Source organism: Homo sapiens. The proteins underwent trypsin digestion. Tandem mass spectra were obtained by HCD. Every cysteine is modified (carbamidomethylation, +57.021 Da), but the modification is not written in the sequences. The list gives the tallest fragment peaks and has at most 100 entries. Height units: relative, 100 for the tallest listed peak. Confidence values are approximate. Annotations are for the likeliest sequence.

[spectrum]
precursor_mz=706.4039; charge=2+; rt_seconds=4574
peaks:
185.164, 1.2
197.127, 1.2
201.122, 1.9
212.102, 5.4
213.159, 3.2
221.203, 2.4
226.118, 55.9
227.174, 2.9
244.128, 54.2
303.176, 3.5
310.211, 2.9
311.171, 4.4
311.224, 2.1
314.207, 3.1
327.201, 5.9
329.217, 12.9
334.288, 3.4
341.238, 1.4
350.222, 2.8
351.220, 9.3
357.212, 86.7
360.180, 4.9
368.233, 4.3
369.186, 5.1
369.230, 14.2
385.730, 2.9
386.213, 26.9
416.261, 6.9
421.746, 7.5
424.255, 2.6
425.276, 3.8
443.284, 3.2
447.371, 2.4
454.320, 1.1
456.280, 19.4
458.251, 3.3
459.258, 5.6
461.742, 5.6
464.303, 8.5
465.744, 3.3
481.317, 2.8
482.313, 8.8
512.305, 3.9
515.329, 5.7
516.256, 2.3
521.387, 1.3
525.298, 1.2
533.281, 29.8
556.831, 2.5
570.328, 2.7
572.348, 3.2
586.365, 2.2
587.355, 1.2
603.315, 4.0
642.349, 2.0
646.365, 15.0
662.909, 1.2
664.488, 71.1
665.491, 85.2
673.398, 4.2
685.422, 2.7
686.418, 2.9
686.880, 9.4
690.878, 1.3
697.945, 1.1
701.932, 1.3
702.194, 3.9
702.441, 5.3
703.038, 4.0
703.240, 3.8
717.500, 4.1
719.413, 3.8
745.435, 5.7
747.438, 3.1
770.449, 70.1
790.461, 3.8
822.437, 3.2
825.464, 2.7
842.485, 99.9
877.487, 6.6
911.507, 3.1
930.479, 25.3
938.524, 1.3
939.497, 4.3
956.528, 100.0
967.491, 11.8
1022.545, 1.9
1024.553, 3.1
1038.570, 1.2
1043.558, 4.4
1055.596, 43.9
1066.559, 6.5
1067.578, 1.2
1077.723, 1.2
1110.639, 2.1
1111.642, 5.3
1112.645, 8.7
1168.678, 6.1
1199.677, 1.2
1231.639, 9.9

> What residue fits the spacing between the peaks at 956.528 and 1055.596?
Gap 99.068: valine (V), residue mass 99.068.

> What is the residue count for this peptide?
The peptide has 12 residues.

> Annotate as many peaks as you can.
386.21 → y(3) +PNR
533.28 → y(4) +F
646.37 → y(5) +L
745.44 → y(6) +V
842.49 → y(7) +P
421.75 → y(7) 2+
956.53 → y(8) +N
1055.60 → y(9) +V
1168.68 → y(10) +L
244.13 → b(2) +[Carbamyl]-SL
357.21 → b(3) +L
456.28 → b(4) +V
570.33 → b(5) +N
369.19 → y(3)-NH3
516.26 → y(4)-NH3
825.46 → y(7)-NH3
939.50 → y(8)-NH3
1038.57 → y(9)-NH3
226.12 → b(2)-H2O
329.22 → a(3)
185.16 → int LV-CO
197.13 → int PV
212.10 → int NP
213.16 → int LV
227.17 → int LL
310.21 → int PVL
311.17 → int VNP
327.20 → int LVN
424.26 → int LVNP

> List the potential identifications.
1. [Carbamyl]-SLLVNPVLFPNR [almost certain]

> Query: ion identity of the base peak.
The peak at m/z 956.528 is y(8): the last 8 residues (NPVLFPNR), charge 1+.

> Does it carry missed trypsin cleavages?
No, none.